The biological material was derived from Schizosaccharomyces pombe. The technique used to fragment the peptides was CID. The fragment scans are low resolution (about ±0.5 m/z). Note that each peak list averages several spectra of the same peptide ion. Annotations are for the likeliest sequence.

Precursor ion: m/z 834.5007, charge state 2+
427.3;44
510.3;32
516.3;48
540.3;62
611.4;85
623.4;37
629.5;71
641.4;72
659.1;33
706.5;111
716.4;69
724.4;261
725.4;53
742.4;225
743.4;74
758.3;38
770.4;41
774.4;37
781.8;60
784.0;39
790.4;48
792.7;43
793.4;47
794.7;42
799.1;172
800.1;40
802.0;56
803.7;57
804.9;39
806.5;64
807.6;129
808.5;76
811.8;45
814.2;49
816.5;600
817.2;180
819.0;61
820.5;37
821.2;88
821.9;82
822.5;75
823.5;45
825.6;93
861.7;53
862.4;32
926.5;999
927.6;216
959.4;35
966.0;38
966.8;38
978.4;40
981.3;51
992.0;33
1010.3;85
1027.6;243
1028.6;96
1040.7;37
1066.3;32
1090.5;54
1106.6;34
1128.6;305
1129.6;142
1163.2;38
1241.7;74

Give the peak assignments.
y5	516.3
y6	629.5
y7	716.4
y9	926.5
y10	1027.6
y11	1128.6
y12	1241.7
y15++	799.1
b4	427.3
b5	540.3
b6	641.4
b7	742.4
y6-H2O	611.4
b6-H2O	623.4
b7-H2O	724.4
precursor-H2O++	825.6
b7 iso1	743.4
y9 iso1	927.6
y10 iso1	1028.6
y11 iso1	1129.6

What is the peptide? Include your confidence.
* ALLEITTPISINAIAK: 99%

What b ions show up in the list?
b4, b5, b6 and b7.

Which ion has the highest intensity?
m/z 926.5 is identified as y9, representing the last 9 residues (PISINAIAK), charge 1+.